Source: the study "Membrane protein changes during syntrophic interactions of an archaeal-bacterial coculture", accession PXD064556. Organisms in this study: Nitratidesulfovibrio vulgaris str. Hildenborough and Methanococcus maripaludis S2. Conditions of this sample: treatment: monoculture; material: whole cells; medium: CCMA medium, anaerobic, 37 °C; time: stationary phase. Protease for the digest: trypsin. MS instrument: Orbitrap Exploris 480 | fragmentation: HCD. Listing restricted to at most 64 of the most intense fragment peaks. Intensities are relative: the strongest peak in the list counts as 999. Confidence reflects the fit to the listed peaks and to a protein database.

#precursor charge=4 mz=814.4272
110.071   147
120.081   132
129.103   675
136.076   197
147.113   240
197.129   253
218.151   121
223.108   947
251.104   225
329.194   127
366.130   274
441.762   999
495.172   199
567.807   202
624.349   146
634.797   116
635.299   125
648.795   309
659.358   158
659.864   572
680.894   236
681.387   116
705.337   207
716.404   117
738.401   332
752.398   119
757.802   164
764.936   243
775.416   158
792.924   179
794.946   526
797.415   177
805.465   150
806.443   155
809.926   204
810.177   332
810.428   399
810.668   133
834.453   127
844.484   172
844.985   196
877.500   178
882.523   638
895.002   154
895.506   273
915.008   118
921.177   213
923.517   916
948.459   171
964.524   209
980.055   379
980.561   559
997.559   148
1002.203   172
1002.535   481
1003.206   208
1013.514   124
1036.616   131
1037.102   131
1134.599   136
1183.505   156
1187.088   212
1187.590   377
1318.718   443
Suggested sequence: SYDEMEKDGKILGTVIDILHDPGRSAPVAK [0.99]
Modified residues: none
Chemical formula: C142H232N38O47S
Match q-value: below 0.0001
Species: Methanococcus maripaludis
Precursor neutral mass: 3253.680 Da
Order taken from the database: S1-Y2, M5-K10, P22-V28
Labelled peaks:
110.071: H immonium
129.103: y1-H2O+
136.076: Y immonium
147.113: y1+
197.129: int. PV
218.151: y2+
223.108: a2+
251.104: b2+
366.130: b3+
441.762: y9++
495.172: b4+
567.807: y11++
624.349: y12++
648.795: b11++
680.894: y13++
705.337: b12++
738.401: y14++
794.946: y15++
809.926: precursor-H2O++++
810.177: precursor-NH3++++
810.428: precursor-NH3++++ iso1
844.484: y16++
844.985: y16++ iso1
882.523: y9+
895.002: y17++
895.506: y17++ iso1
915.008: y18-NH3++
923.517: y18++
980.055: y19++
980.561: y19++ iso1
997.559: y10+
1002.203: y28+++
1002.535: y28+++ iso1
1036.616: y20++
1134.599: y11+
1183.505: b10+
1187.088: b21++
1187.590: b21++ iso1